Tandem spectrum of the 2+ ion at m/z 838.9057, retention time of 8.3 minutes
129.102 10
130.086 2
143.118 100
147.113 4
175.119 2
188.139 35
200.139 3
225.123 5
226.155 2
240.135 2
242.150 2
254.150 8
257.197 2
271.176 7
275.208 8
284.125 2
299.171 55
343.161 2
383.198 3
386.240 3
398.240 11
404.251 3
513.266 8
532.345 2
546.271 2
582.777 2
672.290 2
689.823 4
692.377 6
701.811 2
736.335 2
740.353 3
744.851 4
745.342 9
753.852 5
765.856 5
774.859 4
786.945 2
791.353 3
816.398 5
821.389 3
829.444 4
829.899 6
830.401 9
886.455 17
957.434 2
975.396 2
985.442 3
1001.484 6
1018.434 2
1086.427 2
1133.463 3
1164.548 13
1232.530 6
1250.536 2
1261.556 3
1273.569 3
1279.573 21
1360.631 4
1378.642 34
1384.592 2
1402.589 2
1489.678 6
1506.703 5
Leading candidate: [+57.0215]-IQVDYDGHC[+57.0215]KEKK
Confidence: moderate, 65%
Alternatives: none
Assigned peaks:
129.102: y(1)-H2O
130.086: y(1)-NH3
143.118: a(1)
147.113: y(1)
257.197: y(2)-H2O
271.176: a(2)
275.208: y(2)
299.171: b(2)
343.161: QVD internal
386.240: y(3)-H2O
398.240: b(3)
404.251: y(3)
513.266: b(4)
532.345: y(4)
546.271: C[+57.0215]KEK internal
582.777: y(9)++
689.823: y(11)++
692.377: y(5)
701.811: b(11)++
744.851: y(12)-H2O++
745.342: y(12)-NH3++
753.852: y(12)++
765.856: b(12)++
791.353: b(6)
829.899: parent-H2O++
830.401: parent-NH3++
886.455: y(7)
985.442: b(8)
1001.484: y(8)
1164.548: y(9)
1261.556: y(10)-H2O
1273.569: b(10)
1279.573: y(10)
1360.631: y(11)-H2O
1378.642: y(11)
1384.592: b(11)-H2O
1489.678: y(12)-NH3
1506.703: y(12)

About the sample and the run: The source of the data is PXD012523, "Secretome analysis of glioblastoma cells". Species: Homo sapiens. Sample details: strain: LN308 glioblastoma cell line; material: conditioned medium (secretome); medium: serum-free DMEM; extract: ethanol-precipitated proteins, tryptic digest. The sample was digested using trypsin. Fragment spectra were generated by HCD and measured on Q Exactive.